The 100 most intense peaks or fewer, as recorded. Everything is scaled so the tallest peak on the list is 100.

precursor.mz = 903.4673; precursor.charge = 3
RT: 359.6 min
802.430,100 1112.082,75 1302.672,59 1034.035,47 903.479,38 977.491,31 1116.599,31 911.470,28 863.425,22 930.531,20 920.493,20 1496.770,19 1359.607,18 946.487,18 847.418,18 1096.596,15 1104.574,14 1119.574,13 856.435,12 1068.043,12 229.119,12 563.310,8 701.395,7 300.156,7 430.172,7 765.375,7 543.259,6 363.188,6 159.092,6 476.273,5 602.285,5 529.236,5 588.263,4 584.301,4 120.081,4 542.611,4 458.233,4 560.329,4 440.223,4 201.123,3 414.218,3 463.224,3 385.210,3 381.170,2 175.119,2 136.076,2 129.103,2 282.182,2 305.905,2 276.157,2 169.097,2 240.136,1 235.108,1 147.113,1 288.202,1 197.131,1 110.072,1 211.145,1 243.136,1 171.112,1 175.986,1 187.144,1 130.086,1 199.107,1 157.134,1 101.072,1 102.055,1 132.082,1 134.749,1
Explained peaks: 101.07 [imm Q] | 102.06 [imm E] | 110.07 [imm H] | 129.10 [y1-18] | 130.09 [y1-17] | 147.11 [y1] | 159.09 [imm W] | 169.10 [internal PA] | 171.11 [internal IG] | 201.12 [a2] | 229.12 [b2] | 240.14 [internal PAA] | 276.16 [y2] | 300.16 [b3] | 363.19 [y3] | 381.17 [internal GHW] | 385.21 [internal GVID] | 414.22 [internal AWGV] | 430.17 [internal DAWG] | 476.27 [y4] | 543.26 [b5] | 563.31 [y5] | 802.43 [y8] | 911.47 [y16-17^2] | 930.53 [y9] | 977.49 [y17^2] | 1034.04 [y18^2] | 1112.08 [y20^2] | 1116.60 [y10] | 1302.67 [y11] | 1496.77 [y13]
Likeliest peptide: IDAWGVIDQTIGHWWKPAASLSEK, probability 0.99
PTMs: none; Calculated monoisotopic mass: 2707.3758 Da; Precursor error: +1.6 ppm; Bonds covered: 16 of 23; Protein: Microneme protein 21 (TGRH88_042550, A0A7J6K0L7); Measured neutral mass: 2707.380 Da

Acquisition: Species in the dataset: Homo sapiens and Toxoplasma gondii RH. Sample details: strain: RH AP2XII-1 mAID / AP2XI-2 mAID; material: infected human foreskin fibroblast cells; genotype: AP2XII-1 and AP2XI-2 conditional double knockdown (auxin-inducible degron); treatment: indole-3-acetic acid (AP2 depletion); time: 48 h; medium: DMEM with 10% fetal bovine serum. Proteins were cut into peptides with trypsin. Measured on Q Exactive HF.